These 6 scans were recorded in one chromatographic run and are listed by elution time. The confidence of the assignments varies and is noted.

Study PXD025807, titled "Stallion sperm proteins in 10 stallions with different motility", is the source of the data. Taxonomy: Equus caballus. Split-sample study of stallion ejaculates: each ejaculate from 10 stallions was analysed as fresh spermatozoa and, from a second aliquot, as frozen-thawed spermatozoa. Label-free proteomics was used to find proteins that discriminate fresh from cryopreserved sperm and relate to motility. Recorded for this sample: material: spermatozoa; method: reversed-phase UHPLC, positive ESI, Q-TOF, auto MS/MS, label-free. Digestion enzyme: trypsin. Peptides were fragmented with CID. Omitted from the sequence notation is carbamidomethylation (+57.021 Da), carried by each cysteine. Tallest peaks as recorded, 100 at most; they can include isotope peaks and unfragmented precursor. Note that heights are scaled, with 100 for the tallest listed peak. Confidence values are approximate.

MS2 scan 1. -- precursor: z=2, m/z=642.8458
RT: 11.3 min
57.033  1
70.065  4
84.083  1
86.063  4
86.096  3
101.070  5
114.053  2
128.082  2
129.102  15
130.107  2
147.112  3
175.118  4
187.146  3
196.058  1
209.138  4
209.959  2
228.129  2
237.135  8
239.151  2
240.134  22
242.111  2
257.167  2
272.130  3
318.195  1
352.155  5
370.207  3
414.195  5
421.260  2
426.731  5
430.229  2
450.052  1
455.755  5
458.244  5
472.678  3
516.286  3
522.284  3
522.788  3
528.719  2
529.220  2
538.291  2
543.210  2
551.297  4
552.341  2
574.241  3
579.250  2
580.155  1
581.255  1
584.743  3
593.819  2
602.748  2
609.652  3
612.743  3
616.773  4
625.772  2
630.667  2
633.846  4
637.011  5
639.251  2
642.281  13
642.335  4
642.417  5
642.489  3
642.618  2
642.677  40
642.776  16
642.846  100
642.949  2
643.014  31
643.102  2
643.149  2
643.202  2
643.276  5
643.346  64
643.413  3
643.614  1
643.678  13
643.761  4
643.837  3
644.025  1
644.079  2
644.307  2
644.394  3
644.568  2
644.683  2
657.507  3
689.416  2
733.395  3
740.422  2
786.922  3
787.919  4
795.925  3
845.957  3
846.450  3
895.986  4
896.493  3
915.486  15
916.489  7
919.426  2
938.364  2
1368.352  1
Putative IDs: no confident match

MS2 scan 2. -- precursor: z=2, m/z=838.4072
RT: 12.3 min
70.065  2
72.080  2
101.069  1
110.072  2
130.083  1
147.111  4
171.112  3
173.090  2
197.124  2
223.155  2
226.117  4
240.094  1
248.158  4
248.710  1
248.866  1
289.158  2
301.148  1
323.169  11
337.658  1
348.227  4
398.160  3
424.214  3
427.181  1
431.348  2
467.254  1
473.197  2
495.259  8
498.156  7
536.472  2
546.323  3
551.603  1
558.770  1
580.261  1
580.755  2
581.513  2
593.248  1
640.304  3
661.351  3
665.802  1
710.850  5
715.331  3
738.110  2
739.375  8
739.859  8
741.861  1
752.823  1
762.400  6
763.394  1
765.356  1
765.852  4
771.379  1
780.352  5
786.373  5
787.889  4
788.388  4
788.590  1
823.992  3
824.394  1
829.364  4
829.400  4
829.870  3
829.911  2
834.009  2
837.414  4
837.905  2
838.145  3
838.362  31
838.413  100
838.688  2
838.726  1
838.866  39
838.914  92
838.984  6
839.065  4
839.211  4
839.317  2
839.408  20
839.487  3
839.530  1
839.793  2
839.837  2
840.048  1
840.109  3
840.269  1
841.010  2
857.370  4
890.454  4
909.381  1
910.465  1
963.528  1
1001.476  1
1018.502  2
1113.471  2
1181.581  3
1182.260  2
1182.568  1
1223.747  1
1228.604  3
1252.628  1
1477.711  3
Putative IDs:
* TPGPAAYQQTDAQVTK | 0.90
Modifications: none
Mass error: -12.8 ppm
Peak identities: 70.065 is imm P | 72.080 is imm V | 147.111 is y(1) | 171.112 is a(2) | 226.117 is int GPA | 248.158 is y(2) | 323.169 is int PGPA | 424.214 is b(5) | 473.197 is int QQTD | 495.259 is b(6) | 546.323 is y(5) | 640.304 is b(7)-18 | 661.351 is y(6) | 710.850 is y(13)^2 | 739.375 is y(14)^2 | 762.400 is y(7) | 786.373 is b(8) | 787.889 is y(15)^2 | 788.388 is y(15)^2 isotope | 829.400 is parent-18^2 | 838.413 is parent^2 | 890.454 is y(8) | 1001.476 is y(9)-17 | 1018.502 is y(9) | 1113.471 is b(11)-17 | 1181.581 is y(10) | 1252.628 is y(11) | 1477.711 is y(14)

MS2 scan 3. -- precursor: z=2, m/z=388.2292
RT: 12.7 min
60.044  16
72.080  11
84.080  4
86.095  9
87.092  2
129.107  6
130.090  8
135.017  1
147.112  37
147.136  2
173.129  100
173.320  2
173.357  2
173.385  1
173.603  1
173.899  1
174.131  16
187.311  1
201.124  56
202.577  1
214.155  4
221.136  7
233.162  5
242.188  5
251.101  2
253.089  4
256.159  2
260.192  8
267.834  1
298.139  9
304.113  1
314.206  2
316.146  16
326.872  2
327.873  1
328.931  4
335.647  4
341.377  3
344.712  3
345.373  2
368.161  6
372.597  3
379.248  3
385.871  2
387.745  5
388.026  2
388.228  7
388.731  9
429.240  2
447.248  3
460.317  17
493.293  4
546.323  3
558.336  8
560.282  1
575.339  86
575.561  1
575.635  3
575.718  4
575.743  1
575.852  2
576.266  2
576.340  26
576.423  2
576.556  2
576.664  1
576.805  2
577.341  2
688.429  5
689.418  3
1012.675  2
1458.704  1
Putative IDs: unknown

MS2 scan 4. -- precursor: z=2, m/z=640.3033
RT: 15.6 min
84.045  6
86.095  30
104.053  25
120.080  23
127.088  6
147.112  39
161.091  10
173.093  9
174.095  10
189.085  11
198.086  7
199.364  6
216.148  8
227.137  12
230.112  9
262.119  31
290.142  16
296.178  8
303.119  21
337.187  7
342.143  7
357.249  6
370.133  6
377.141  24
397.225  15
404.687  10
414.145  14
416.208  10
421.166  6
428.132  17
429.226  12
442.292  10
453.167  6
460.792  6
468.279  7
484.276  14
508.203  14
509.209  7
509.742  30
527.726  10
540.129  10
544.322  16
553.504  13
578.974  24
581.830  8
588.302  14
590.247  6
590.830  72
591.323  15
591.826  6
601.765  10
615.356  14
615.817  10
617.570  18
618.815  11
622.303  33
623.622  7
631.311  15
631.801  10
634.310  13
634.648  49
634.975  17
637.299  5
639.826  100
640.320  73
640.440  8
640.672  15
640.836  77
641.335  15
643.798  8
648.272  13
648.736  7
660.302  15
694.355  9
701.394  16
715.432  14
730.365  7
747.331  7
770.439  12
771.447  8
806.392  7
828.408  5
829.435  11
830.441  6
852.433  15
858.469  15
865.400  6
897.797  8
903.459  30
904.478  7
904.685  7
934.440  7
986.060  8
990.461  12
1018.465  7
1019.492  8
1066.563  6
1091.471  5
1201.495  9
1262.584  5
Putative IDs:
* FNDPVVQSDMK | 0.35
* none of these | 0.65
Peak identities: 104.053 is imm M | 120.080 is imm F | 147.112 is y(1) | 262.119 is b(2) | 377.141 is b(3) | 509.742 is y(9)^2 | 590.247 is y(5)-18 | 631.801 is parent-17^2 | 806.392 is y(7) | 903.459 is y(8) | 1018.465 is y(9)

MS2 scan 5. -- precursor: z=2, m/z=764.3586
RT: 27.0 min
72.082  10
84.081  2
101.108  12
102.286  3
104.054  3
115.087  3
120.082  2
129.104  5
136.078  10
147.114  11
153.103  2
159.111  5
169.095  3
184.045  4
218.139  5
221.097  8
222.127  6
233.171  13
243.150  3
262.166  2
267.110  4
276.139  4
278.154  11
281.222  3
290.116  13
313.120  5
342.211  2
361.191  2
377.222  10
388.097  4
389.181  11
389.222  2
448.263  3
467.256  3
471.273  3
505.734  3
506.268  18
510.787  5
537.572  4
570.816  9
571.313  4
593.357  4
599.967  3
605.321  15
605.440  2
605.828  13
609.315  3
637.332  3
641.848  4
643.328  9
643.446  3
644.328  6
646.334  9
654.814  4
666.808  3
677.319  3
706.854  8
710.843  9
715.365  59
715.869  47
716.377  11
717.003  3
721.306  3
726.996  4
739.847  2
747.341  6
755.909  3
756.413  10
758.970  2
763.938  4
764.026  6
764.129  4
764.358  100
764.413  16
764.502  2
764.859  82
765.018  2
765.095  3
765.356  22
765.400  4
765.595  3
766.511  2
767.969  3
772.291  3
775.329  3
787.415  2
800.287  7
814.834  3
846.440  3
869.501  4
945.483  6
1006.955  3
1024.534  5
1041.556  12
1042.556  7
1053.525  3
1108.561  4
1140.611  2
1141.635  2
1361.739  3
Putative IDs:
* KEEQYSQEVEMK | 0.75
* none of these | 0.25
Peak identities: 72.082 is imm V | 84.081 is imm K-17 | 101.108 is a(1) | 104.054 is imm M | 129.104 is y(1)-18 | 136.078 is imm Y | 147.114 is y(1) | 278.154 is y(2) | 389.181 is y(3)-18 | 506.268 is y(4) | 747.341 is b(6)-18 | 764.358 is parent^2 | 764.859 is parent^2 isotope | 765.356 is parent^2 2nd isotope

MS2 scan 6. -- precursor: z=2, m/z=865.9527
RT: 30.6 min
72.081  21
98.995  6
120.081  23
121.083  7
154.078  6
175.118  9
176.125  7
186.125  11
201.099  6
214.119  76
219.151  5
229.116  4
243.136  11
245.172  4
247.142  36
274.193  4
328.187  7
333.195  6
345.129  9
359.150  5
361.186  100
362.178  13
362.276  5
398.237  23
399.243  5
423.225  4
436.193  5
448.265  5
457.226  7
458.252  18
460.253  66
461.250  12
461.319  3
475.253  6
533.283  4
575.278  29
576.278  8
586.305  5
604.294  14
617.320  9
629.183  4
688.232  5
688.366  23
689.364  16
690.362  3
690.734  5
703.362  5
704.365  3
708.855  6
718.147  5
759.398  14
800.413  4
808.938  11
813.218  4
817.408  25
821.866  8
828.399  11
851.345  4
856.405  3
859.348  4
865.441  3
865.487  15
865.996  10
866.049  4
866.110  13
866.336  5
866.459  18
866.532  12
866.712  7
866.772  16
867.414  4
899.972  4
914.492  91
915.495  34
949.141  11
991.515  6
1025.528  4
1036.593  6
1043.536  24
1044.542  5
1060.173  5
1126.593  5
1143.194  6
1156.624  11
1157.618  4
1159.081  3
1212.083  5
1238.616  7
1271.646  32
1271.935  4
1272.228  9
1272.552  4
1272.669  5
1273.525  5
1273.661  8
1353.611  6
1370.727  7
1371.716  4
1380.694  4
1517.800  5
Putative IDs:
* MSLEVKEPFLVPEGR | 0.55
* none of these | 0.45
Peak identities: 72.081 is imm V | 120.081 is imm F | 175.118 is y(1) | 361.186 is y(3) | 688.366 is b(6) | 689.364 is b(6) isotope | 690.362 is b(6) 2nd isotope | 800.413 is y(7)-17 | 817.408 is b(7) | 914.492 is y(8) | 915.495 is y(8) isotope | 1025.528 is y(9)-18 | 1043.536 is y(9) | 1044.542 is y(9) isotope | 1156.624 is b(10)-18 | 1157.618 is b(10)-18 isotope | 1273.661 is b(11) | 1370.727 is b(12)